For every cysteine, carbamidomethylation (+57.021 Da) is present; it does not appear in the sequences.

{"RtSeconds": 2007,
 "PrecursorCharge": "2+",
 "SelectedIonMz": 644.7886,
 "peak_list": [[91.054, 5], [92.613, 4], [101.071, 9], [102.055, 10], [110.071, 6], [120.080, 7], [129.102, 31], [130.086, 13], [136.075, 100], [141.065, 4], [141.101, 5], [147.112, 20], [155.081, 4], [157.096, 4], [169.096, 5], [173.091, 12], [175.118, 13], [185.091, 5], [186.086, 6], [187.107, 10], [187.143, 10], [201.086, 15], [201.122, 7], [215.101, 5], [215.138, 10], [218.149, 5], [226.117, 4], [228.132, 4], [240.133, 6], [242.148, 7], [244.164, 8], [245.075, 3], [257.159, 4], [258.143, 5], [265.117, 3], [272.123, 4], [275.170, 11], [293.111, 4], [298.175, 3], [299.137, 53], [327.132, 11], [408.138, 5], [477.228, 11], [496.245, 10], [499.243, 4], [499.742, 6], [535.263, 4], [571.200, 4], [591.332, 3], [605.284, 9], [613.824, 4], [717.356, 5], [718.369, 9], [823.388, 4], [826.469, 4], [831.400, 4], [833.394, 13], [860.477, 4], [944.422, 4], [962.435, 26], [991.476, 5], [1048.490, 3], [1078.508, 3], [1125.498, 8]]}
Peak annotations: 101.071: immonium Q; 102.055: immonium E; 129.102: y1-H2O; 130.086: y1-NH3; 136.075: immonium Y; 147.112: y1; 201.122: y2-NH3; 218.149: y2; 242.148: int. IQ; 245.075: int. ED; 257.159: y3-H2O; 258.143: y3-NH3; 265.117: int. YE-CO; 275.170: y3; 293.111: int. YE; 299.137: a2; 327.132: b2; 408.138: int. YED; 477.228: y5; 571.200: b4; 605.284: y6; 718.369: y7; 833.394: y8; 944.422: y9-H2O; 962.435: y9; 1125.498: y10
Top candidate: YYEDIQSDGAK, confident, 99%
PTMs: none
Elemental formula: C56H81N13O22
Precursor error: +0.6 ppm
Explained intensity: 63%
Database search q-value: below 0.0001
Species: Sparus aurata
Residues whose order the peaks leave open: S7-D8

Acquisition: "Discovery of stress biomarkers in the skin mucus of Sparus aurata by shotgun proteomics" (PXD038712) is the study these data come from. The sample was sourced from Sparus aurata. Sample conditions: material: skin mucus; treatment: hypoxia. The protease used was trypsin. Tandem mass spectra were obtained on Q Exactive.